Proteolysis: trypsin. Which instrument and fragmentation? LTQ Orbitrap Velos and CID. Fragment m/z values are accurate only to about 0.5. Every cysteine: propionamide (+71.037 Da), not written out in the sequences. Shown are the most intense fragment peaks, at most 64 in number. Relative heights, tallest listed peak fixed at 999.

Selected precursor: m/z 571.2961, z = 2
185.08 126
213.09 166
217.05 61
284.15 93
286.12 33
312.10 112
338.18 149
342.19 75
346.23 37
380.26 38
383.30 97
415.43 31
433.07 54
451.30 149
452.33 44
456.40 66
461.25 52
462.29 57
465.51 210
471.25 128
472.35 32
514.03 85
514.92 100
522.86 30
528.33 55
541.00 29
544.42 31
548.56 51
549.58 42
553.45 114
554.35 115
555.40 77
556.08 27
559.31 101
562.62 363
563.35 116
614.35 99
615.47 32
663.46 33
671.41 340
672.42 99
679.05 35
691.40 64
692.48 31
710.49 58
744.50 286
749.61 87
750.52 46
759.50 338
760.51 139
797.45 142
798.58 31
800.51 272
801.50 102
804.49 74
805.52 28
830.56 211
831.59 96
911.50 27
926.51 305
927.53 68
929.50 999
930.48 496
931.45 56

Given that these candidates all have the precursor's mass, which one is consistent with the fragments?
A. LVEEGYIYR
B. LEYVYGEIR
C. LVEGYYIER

Best fit: A
Matched b and y fragment ions: 14 for A, 1 for B and 7 for C.

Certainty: 0.99
Identified fragments:
* 338.18 = y(2) +YR
* 451.30 = y(3) +I
* 614.35 = y(4) +Y
* 671.41 = y(5) +G
* 800.51 = y(6) +E
* 929.50 = y(7) +E
* 465.51 = y(7) 2+
* 514.92 = y(8) 2+ +V
* 213.09 = b(2) +LV
* 342.19 = b(3) +E
* 471.25 = b(4) +E
* 528.33 = b(5) +G
* 691.40 = b(6) +Y
* 804.49 = b(7) +I
* 911.50 = y(7)-H2O
* 185.08 = a(2)
* 562.62 = precursor-H2O 2+
* 452.33 = y(3) M+1
* 472.35 = b(4) M+1
* 615.47 = y(4) M+1
* 672.42 = y(5) M+1
* 692.48 = b(6) M+1
* 801.50 = y(6) M+1
* 805.52 = b(7) M+1
* 930.48 = y(7) M+1